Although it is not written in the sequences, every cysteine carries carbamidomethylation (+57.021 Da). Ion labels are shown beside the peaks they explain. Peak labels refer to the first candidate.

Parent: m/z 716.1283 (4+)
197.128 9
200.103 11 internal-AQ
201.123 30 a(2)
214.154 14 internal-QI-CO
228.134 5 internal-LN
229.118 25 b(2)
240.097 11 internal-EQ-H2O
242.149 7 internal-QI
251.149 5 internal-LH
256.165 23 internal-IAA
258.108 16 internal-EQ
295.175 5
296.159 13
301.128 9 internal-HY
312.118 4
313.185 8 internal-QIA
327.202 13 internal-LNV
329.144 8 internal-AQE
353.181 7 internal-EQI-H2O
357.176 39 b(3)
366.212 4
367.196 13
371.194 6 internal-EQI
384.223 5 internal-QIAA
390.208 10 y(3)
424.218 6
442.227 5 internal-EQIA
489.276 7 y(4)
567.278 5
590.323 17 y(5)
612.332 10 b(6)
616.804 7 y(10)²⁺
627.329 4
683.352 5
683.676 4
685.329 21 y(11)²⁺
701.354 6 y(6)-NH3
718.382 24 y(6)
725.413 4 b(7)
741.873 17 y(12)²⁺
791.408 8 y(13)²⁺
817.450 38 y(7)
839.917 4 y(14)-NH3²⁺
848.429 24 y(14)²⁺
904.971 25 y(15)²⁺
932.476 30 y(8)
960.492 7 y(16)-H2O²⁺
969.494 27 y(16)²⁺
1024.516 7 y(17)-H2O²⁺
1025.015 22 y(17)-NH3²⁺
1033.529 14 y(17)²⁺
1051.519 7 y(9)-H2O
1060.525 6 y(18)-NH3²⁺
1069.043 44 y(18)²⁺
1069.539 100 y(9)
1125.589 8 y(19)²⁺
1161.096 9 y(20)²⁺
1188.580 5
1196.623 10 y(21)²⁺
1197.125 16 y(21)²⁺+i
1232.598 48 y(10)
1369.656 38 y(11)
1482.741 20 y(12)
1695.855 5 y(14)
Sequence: VEQIAAIAQELNVLHYHDVQTVNTR [confident, 99%]
Calculated monoisotopic mass: 2860.4832 Da
Bond coverage: 21 of 24
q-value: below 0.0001
Protein: F-actin cross-linking protein (MEDL_7186, A0A8S3Q5J1)
Protein positions: 448-472
Species: Mytilus edulis
Neutral mass: 2860.484 Da
Order not shown by the fragments: V1-E2, N23-R25

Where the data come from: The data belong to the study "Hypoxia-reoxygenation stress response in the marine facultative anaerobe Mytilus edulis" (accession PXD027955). The analysed material came from Mytilus edulis. The sample: material: digestive gland mitochondria; extract: phosphoprotein enrichment; treatment: hypoxia-reoxygenation (10 min anoxia, 15 min reoxygenation). The sample was digested using trypsin. Acquisition was done on Q Exactive.